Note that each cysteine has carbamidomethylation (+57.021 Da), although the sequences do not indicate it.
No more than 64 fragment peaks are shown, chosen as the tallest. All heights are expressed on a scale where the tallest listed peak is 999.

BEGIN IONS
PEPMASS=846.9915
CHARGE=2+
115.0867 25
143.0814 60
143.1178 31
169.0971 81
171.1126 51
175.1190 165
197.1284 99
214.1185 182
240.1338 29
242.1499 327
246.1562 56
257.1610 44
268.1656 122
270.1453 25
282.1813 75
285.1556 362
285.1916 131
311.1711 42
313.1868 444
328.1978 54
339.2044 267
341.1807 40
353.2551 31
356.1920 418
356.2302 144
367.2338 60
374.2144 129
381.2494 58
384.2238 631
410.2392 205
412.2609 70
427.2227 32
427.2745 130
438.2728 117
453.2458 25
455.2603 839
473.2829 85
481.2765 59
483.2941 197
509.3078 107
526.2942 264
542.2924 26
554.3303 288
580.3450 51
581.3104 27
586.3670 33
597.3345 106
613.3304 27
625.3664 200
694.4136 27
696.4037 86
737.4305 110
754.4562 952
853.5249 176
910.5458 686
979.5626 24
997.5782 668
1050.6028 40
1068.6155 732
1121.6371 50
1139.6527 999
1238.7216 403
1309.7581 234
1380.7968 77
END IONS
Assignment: AAVAAAVAASGVPALVQAR [confident, 99%]
PTMs: none
Theoretical neutral mass: 1691.9683 Da
Matched intensity: 81%
Bond coverage: 16 of 18
Observed mass: 1691.968 Da
Residues whose order the peaks leave open: P13-A14
Peak assignments: a2 115.09, b2 143.08, AV-CO internal 143.12, PA internal 169.10, AV internal 171.11, y1 175.12, VP internal 197.13, AAA internal 214.12, b3 242.15, y2 246.16, VPA internal 268.17, PAL internal 282.18, a4 285.19, b4 313.19, SGVP internal 341.18, a5 356.23, y3 374.21, VPAL internal 381.25, b5 384.22, b6 455.26, y4 473.28, PALVQ internal 509.31, y11-NH3++ 526.29, b7 554.33, PALVQA internal 580.35, y5 586.37, b8 625.37, b9 696.40, y7-NH3 737.43, y7 754.46, y8 853.52, y9 910.55, y10-H2O 979.56, y10 997.58, y11-H2O 1050.60, y11 1068.62, y12-H2O 1121.64, y12 1139.65, y13 1238.72, y14 1309.76, y15 1380.80

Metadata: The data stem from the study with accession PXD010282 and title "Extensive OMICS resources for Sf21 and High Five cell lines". Organisms in this study: Spodoptera frugiperda and Trichoplusia ni. Sample conditions: strain: Sf21; material: cells; extract: tryptic peptides, high pH reversed-phase prefractionated; method: MaxQuant Andromeda peak list, HCD FTMS. Cleaved with trypsin. Multiply charged fragments may be listed at their singly charged m/z, since the data were charge-deconvoluted.